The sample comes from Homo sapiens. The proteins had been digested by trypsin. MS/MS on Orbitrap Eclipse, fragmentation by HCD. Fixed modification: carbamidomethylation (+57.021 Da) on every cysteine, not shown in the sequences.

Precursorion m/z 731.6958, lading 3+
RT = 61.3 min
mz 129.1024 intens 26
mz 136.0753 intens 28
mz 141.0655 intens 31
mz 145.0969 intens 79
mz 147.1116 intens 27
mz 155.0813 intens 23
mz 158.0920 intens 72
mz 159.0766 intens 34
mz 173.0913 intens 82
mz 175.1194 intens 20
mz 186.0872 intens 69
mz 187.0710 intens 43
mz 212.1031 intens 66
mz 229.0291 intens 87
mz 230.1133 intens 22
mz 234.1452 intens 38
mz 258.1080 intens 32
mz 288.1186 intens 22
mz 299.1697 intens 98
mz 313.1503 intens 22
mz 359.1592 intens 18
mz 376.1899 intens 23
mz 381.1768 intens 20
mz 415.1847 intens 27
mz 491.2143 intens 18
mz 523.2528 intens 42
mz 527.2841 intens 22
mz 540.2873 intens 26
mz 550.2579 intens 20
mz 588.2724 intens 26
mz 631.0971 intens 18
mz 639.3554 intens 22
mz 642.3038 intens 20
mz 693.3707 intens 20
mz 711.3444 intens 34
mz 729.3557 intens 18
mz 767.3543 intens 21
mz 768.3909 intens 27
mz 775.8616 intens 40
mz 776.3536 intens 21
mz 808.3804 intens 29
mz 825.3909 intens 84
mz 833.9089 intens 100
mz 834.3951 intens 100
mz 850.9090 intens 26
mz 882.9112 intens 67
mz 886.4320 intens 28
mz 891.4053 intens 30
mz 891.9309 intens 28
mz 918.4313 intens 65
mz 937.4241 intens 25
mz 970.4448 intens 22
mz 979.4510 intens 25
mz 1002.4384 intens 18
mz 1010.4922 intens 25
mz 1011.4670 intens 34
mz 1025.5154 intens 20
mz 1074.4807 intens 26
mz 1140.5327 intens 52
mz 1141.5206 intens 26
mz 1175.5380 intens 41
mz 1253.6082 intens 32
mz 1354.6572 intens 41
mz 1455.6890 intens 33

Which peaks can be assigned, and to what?
147.11 = y1; 540.29 = y4; 639.36 = y5; 768.39 = y6; 1025.52 = y8; 1140.53 = y9; 1253.61 = y10; 1354.66 = y11; 1455.69 = y12; 833.91 = y14(2+); 891.41 = y15(2+); 186.09 = b2; 299.17 = b3; 527.28 = b5; 129.10 = y1-H2O; 523.25 = y4-NH3; 376.19 = y6-NH3(2+); 825.39 = y14-NH3(2+); 882.91 = y15-NH3(2+); 158.09 = a2; 313.15 = internal-PNT; 642.30 = internal-PNTTLD

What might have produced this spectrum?
NALLDPNTTLDQEEVQQHK
How sure: 99%
Could also be: none in contention
Likely interfering peptide: ATGEADVEFVTHEDAVAAM[Oxidation]SK/3 at m/z 732.00, with 173.09 = b2; 230.11 = b3; 234.15 = y2; 381.18 = y3; 808.38 = y8; 937.42 = y9; 1074.48 = y10; 1175.54 = y11